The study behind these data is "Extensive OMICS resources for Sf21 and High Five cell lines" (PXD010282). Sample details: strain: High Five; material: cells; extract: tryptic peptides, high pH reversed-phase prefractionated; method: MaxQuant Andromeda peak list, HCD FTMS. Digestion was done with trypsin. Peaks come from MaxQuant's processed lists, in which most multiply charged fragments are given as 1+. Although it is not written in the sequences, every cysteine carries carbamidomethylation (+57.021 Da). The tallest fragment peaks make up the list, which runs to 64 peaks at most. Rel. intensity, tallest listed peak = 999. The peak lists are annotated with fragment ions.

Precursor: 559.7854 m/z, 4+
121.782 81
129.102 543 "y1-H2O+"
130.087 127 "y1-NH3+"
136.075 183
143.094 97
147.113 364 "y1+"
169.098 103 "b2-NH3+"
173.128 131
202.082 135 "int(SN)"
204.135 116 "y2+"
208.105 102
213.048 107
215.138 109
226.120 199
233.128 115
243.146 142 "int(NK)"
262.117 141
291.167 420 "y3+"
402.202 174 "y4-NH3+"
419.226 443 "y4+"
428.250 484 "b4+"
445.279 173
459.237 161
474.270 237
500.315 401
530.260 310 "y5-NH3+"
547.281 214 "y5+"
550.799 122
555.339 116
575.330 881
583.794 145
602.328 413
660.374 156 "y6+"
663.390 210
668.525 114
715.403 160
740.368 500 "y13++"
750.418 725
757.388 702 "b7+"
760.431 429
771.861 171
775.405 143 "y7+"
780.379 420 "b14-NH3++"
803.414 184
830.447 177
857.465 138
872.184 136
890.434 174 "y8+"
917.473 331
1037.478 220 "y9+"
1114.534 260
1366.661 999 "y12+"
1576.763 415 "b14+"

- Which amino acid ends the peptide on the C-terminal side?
  K (lysine).

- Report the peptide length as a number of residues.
  A total of 20 residues.

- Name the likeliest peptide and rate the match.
  1) KGEIQSNLSNKFDDLQQSGK | 0.99